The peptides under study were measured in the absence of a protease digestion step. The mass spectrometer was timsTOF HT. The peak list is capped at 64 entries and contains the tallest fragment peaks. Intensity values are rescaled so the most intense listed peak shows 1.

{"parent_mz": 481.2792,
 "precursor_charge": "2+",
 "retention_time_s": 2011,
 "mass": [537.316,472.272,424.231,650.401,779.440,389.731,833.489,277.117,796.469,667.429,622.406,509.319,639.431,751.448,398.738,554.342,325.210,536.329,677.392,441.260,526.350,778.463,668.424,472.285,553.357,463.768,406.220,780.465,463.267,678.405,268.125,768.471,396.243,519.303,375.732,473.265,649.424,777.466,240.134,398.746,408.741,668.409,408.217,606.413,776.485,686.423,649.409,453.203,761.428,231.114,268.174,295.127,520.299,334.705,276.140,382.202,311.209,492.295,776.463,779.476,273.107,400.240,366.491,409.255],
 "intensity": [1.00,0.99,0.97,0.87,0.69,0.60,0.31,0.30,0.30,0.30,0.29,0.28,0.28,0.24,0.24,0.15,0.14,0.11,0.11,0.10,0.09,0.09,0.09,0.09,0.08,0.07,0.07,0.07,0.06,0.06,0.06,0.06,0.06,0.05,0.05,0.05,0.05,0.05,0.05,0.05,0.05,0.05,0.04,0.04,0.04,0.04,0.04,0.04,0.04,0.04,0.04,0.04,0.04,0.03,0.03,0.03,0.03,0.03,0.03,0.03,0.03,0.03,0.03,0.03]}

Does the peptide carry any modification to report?
Negative.

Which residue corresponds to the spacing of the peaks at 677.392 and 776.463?
Difference 99.071, in line with valine (V) (residue mass 99.068).

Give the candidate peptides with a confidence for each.
QGVRILEF
Probability: 99%
Also possible: none close

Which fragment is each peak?
268.125 b3-NH3, 277.117 y2-H2O, 295.127 y2, 325.210 b6-H2O 2+, 389.731 b7-H2O 2+, 398.738 b7 2+, 408.217 y3, 408.741 y7-NH3 2+, 424.231 b4-NH3, 441.260 b4, 472.272 p-H2O 2+, 526.350 a5, 536.329 b5-H2O, 537.316 b5-NH3, 554.342 b5, 639.431 a6, 649.409 b6-H2O, 650.401 b6-NH3, 667.429 b6, 677.392 y5, 768.471 a7, 776.463 y6, 778.463 b7-H2O, 779.440 b7-NH3, 796.469 b7, 833.489 y7

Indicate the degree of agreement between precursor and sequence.
We calculate m/z 481.2769, so the error is +4.8 ppm.

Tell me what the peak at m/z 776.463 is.
At m/z 776.463: y6, corresponding to the last 6 residues (VRILEF), charge 1+.

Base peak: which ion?
The identity of the m/z 537.316 peak is b5-NH3: the first 5 residues (QGVRI), charge 1+ after loss of ammonia.